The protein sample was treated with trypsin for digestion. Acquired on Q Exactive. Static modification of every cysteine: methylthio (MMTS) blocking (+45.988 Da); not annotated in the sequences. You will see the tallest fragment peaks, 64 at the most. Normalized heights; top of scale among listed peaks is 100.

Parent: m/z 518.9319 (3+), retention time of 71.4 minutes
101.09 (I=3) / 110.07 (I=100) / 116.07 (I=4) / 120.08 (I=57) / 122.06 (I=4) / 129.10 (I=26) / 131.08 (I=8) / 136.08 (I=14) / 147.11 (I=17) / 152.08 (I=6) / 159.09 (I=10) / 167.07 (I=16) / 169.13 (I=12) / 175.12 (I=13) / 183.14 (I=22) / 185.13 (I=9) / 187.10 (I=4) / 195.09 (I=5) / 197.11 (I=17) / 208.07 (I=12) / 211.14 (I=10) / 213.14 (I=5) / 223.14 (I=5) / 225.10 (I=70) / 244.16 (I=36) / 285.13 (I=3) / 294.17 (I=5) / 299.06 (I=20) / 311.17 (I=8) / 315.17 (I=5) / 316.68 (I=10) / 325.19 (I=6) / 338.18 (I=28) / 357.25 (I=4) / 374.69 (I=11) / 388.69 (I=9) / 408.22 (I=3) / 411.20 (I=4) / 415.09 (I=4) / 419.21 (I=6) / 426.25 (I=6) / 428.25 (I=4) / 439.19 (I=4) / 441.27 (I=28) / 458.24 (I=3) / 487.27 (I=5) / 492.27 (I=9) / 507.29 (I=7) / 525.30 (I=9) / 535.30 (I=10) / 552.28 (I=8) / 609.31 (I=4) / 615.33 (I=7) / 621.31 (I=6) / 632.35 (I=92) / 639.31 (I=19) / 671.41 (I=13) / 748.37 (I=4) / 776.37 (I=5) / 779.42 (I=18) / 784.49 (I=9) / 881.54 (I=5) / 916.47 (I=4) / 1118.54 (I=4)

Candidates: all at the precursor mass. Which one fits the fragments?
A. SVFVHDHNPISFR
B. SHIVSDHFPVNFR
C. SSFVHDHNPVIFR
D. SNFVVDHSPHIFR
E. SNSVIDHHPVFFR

SHIVSDHFPVNFR, candidate B. Totals of matched b and y ions: 1 for A, 13 for B, 1 for C, 1 for D and 1 for E.

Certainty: 0.99
Annotation: 110.07 is imm(H), 632.35 is y5, 225.10 is b2, 120.08 is imm(F), 338.18 is b3, 639.31 is b6, 779.42 is y6, 175.12 is y1, 535.30 is y4, 316.68 is y5^2, 388.69 is b7^2, 311.17 is internal-PVN, 615.33 is y5-NH3, 419.21 is y3-NH3, 621.31 is b6-H2O, 776.37 is b7, 439.19 is internal-VSDH, 748.37 is a7, 609.31 is y10^2, 1118.54 is y9, 916.47 is y7, 458.24 is internal-FPVN, 285.13 is internal-HF